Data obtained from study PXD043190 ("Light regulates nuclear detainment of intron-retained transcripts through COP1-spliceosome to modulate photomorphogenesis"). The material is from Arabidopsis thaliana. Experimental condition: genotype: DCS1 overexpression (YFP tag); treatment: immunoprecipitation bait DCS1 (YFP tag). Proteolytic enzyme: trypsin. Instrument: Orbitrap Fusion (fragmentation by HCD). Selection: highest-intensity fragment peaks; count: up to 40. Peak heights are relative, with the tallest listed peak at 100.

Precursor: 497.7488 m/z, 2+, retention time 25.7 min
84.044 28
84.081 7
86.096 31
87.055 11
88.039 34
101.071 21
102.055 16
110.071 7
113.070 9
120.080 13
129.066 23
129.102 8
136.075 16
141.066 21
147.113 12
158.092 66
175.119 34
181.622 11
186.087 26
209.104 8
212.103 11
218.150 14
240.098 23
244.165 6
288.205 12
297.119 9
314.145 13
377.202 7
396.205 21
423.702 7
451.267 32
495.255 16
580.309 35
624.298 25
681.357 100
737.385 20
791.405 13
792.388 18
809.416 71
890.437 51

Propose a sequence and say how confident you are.
NAQTEYLR, probability 0.99

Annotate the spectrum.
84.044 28 Imm-E-H2O
84.081 7 ?
86.096 31 Imm-L/I
87.055 11 a1+
88.039 34 ?
101.071 21 Imm-Q
102.055 16 Imm-E
110.071 7 ?
113.070 9 ?
120.080 13 ?
129.066 23 ?
129.102 8 ?
136.075 16 Imm-Y
141.066 21 ?
147.113 12 ?
158.092 66 a2+
175.119 34 y1+
181.622 11 ?
186.087 26 b2+
209.104 8 ?
212.103 11 ?
218.150 14 ?
240.098 23 ?
244.165 6 ?
288.205 12 y2+
297.119 9 b3-NH3+
314.145 13 b3+
377.202 7 ?
396.205 21 y6-H2O++
423.702 7 ?
451.267 32 y3+
495.255 16 ?
580.309 35 y4+
624.298 25 ?
681.357 100 y5+
737.385 20 ?
791.405 13 y6-H2O+
792.388 18 y6-NH3+
809.416 71 y6+
890.437 51 ?

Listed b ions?
b2 and b3.

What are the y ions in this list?
y1, y2, y3, y4, y5 and y6.

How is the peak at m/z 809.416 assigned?
m/z 809.416 is assigned as y6+, that is, the last 6 residues (QTEYLR), charge 1+.